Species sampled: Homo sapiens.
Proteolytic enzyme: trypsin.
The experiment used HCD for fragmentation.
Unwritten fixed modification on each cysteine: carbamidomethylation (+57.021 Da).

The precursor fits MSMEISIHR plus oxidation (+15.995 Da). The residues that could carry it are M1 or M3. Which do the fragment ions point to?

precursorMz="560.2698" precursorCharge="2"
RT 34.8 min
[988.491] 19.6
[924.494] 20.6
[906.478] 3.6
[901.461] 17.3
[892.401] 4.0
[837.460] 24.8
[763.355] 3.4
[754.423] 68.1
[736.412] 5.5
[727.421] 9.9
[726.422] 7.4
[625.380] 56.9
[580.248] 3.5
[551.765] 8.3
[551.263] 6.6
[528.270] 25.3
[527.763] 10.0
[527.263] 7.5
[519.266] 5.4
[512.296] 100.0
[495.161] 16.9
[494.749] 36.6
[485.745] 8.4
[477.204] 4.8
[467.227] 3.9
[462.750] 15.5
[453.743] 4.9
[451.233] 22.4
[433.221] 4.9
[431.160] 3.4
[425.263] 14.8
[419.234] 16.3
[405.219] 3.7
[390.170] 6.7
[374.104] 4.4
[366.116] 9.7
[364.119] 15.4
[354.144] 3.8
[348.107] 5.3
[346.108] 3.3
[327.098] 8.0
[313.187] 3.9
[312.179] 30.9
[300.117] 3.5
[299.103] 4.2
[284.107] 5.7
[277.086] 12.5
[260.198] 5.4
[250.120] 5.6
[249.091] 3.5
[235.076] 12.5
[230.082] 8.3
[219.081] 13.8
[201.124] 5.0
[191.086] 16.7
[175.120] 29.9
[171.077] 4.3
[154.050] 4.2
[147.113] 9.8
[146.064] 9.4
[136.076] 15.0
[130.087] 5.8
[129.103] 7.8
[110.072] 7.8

It sits on M3: MSM[+15.9949]EISIHR. Looking at y7++ at 451.233, y8++ at 494.749 and y8 at 988.491, the match is with M3, not with M1.

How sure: high
Fragment annotation: y1 (175.12), y2 (312.18), y3 (425.26), y4 (512.30), y5 (625.38), y6 (754.42), y7 (901.46), y7++ (451.23), y8 (988.49), y8++ (494.75), b2 (219.08), b3 (366.12), b4 (495.16), y6-H2O (736.41), y7-CH4SO (837.46), y7-CH4SO++ (419.23), y8-CH4SO (924.49), y8-CH4SO++ (462.75), y8-H2O++ (485.75), b3-H2O (348.11), b4-CH4SO (431.16), a2 (191.09), p-CH4SO++ (528.27), p-H2O++ (551.26), int. IS (201.12), int. SM[+15.9949] (235.08), int. M[+15.9949]E-CO (249.09), int. M[+15.9949]E (277.09), int. SM[+15.9949]E-H2O (346.11), int. SM[+15.9949]E (364.12), int. M[+15.9949]EI (390.17), int. SM[+15.9949]EI (477.20), imm. H (110.07), p-H2O++ isotope (551.77)